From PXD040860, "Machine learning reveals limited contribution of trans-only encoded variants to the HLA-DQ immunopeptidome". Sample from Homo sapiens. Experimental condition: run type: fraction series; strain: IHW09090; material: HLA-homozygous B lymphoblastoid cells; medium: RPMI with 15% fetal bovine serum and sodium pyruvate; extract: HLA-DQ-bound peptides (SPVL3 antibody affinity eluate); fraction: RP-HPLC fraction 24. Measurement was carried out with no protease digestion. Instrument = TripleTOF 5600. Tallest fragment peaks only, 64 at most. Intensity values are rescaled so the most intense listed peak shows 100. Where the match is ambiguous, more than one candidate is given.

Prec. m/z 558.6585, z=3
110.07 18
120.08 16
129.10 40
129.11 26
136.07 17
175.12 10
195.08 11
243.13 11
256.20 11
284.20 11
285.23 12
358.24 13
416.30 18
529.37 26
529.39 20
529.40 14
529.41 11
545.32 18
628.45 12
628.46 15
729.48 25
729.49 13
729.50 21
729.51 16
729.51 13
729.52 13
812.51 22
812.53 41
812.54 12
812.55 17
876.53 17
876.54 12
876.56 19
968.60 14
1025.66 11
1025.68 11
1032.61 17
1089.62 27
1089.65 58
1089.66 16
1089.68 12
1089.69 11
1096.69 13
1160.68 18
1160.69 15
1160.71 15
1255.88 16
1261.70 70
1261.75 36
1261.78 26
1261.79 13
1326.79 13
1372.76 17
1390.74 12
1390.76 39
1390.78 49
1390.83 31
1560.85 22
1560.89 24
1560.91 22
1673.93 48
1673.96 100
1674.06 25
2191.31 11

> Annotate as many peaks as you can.
175.12	y1
256.20	a3
284.20	b3
416.30	y3
529.39	y4
545.32	y10++
628.45	y5
729.50	y6
812.54	y7-CH4SO
876.53	y7
1032.61	y9
1089.65	y10
1160.68	y11
1261.75	y12
1372.76	y13-H2O
1390.78	y13
1560.89	y15
1673.96	precursor

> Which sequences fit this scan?
LGIETAGGVM(+15.99)TVLIKR
Posterior probability: 99%

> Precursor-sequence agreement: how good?
Compared with the calculated m/z (558.6588), the error amounts to -0.5 ppm.

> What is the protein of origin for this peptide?
Heat shock cognate 71 kDa protein (HSPA8, P11142), residues 401 to 416.

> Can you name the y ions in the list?
y1, y3, y4, y5, y6, y7, y9, y10, y11, y12, y13 and y15.

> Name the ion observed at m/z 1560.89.
The signal at m/z 1560.89 corresponds to y15, namely the last 15 residues (GIETAGGVMTVLIKR), charge 1+.